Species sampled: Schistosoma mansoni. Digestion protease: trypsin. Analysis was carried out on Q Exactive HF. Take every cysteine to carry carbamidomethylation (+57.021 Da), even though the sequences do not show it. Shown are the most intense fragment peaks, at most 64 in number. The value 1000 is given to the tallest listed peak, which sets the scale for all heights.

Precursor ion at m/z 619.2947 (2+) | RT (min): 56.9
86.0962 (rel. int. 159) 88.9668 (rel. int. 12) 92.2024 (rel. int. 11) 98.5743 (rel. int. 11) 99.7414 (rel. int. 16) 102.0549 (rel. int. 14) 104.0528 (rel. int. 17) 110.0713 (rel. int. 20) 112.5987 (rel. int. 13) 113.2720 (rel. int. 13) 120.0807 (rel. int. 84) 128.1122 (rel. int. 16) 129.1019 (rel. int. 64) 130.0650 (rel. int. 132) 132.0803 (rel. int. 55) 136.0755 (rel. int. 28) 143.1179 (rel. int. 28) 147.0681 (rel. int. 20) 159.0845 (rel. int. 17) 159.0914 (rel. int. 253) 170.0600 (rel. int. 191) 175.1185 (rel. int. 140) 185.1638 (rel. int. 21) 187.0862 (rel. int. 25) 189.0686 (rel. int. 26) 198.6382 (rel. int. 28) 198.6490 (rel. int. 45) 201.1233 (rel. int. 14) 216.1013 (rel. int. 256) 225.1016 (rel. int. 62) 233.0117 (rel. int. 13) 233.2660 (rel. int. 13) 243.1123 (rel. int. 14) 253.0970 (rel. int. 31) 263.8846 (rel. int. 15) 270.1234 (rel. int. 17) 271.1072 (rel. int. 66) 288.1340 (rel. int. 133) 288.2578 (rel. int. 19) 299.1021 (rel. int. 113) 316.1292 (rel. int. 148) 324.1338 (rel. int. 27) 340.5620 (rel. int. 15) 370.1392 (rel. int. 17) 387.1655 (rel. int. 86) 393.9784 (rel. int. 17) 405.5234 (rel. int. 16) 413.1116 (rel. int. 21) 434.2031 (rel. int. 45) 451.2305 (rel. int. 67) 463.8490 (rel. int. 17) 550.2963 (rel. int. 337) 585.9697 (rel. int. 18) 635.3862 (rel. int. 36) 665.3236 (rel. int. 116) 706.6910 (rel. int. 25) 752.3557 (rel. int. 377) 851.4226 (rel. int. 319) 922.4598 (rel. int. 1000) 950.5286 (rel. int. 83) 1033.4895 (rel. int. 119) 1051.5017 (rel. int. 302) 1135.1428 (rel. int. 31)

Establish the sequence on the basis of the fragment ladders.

Converting the precursor at m/z 619.2947 (2+) to neutral mass gives 1236.575 Da.

The y ions, taken from the C-terminus, build up from water plus a proton (19.018):
y1 175.1185: +156.1007 = R
y3 451.2305: +276.1120 = possibly E + F
y4 550.2963: +99.0658 = V
y5 665.3236: +115.0273 = D
y6 752.3557: +87.0321 = S
y7 851.4226: +99.0669 = V
y8 922.4598: +71.0372 = A
y9 1051.5017: +129.0419 = E
What remains between the final y ion and the whole peptide (MH+)? 186.08 = W

The b series goes from the N-terminus, and its starting value is a proton (1.007):
b2 316.1292: +315.1219 = possibly E + W
b3 387.1655: +71.0363 = A

The steps fix WEAVSDV[276.1120]R, where a mass stands for residues that they leave open.

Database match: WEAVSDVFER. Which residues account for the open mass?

FE accounts for the 276.1120 gap (calc. 276.111).
Whole peptide: calculated 1236.578 Da, measured 1236.575.

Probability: 99%
Peak annotations: 102.0549 (immonium E) | 120.0807 (immonium F) | 159.0914 (immonium W) | 175.1185 (y1) | 288.1340 (a2) | 316.1292 (b2) | 387.1655 (b3) | 434.2031 (y3-NH3) | 451.2305 (y3) | 550.2963 (y4) | 665.3236 (y5) | 752.3557 (y6) | 851.4226 (y7) | 922.4598 (y8) | 1033.4895 (y9-H2O) | 1051.5017 (y9)